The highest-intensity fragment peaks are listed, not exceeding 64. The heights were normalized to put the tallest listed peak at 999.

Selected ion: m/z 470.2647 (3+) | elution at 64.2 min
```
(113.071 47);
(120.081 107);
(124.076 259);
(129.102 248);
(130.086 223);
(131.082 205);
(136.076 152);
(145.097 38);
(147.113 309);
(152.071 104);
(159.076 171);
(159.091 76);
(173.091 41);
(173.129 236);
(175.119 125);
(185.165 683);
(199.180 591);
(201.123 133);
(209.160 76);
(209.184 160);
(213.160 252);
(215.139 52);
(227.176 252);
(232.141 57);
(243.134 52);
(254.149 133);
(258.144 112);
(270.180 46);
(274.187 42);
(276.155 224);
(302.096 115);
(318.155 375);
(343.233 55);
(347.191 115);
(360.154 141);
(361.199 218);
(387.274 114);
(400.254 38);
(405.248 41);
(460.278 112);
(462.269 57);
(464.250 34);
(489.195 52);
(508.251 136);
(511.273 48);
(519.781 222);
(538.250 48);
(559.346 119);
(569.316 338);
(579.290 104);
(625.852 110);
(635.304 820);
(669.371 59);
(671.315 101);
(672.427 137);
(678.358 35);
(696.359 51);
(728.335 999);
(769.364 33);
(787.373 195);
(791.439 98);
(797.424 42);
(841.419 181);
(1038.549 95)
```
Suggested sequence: ASLVDNHLVLAEK
Estimated confidence: almost certain, 99%
Modifications: none
Monoisotopic mass: 1407.7722 Da
Precursor mass error: +0.1 ppm
Backbone bonds with an ion: 12 of 12
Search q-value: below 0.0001
Protein: Flagellar hook-associated protein 2 (BSQ49_10765, A0A3S6QR77)
Location: 181-193
Taxon: Liquorilactobacillus hordei
Residues the ladder does not order: none
Identified fragments: 569.316 (y10++), 147.113 (y1), 129.102 (y1-H2O), 276.155 (y2), 130.086 (y1-NH3), 519.781 (y9++), 131.082 (a2), 159.076 (b2), 672.427 (y6), 254.149 (b3-H2O), 559.346 (y5), 347.191 (y3), 460.278 (y4), 258.144 (y2-H2O), 625.852 (y11++), 1038.549 (y9), 669.371 (y12++), 462.269 (y8++), 511.273 (y9-NH3++), 405.248 (y7++)
Looks chimeric with: VLGYFEGR (2+, m/z 470.75): 175.119 (y1), 213.160 (b2), 232.141 (y2), 270.180 (b3), 508.251 (y4), 671.315 (y5), 728.335 (y6), 841.419 (y7)

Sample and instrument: Sample conditions: organism: Liquorilactobacillus hordei; strain: TMW 1.1822; material: whole culture cells; treatment: none (single culture); time: 10 hour; medium: water kefir medium. The digest was prepared with trypsin. Recorded with HCD fragmentation (instrument: Q Exactive HF).